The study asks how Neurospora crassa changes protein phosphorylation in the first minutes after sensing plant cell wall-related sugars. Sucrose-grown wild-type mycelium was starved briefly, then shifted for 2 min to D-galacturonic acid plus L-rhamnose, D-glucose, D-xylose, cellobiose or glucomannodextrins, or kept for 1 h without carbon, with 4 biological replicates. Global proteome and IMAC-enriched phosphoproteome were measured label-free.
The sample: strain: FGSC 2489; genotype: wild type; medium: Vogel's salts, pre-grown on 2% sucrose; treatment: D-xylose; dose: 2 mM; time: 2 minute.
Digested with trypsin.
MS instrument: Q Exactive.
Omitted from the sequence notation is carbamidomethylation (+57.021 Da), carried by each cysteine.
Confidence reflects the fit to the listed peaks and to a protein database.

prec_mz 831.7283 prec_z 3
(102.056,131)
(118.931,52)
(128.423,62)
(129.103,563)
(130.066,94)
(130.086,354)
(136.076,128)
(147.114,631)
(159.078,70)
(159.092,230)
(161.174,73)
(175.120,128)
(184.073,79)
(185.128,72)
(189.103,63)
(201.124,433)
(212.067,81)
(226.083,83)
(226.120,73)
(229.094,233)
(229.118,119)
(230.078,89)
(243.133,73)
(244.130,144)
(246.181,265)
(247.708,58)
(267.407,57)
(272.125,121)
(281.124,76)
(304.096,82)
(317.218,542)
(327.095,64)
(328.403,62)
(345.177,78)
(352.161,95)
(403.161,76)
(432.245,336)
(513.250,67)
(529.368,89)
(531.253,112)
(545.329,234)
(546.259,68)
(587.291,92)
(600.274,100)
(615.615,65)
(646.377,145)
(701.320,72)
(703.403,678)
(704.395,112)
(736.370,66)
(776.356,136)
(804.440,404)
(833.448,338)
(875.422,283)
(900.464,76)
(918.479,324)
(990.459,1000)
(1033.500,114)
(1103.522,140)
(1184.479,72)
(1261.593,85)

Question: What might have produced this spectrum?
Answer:
  KDTWSTGVDIENNDNTGTLDAVK - 99%

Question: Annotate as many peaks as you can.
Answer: 147.11 y1; 246.18 y2; 317.22 y3; 432.25 y4; 545.33 y5; 646.38 y6; 703.40 y7; 804.44 y8; 918.48 y9; 1033.50 y10; 1261.59 y12; 244.13 b2; 345.18 b3; 531.25 b4; 776.36 b7; 875.42 b8; 990.46 b9; 1103.52 b10; 129.10 y1-18; 130.09 y1-17; 900.46 y9-18; 226.12 b2-18; 513.25 b4-18; 600.27 b5-18; 701.32 b6-18; 159.08 TG internal; 201.12 DI-28 internal; 229.09 NN internal; 229.12 DI internal; 230.08 ND internal; 243.13 IE internal; 272.13 GVD internal; 403.16 DTW internal; 102.06 Imm-E; 159.09 Imm-W

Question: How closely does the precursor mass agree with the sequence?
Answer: Calc. m/z 831.7295, error -1.5 ppm.

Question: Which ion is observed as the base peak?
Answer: Identity of m/z 990.459: b9 - the first 9 residues (KDTWSTGVD), charge 1+.

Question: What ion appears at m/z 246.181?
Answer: Identity of m/z 246.181: y2 - the last 2 residues (VK), charge 1+.

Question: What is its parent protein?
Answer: T-complex protein 1 subunit theta (NCU07567, Q7S1Y6), residues 474 to 496.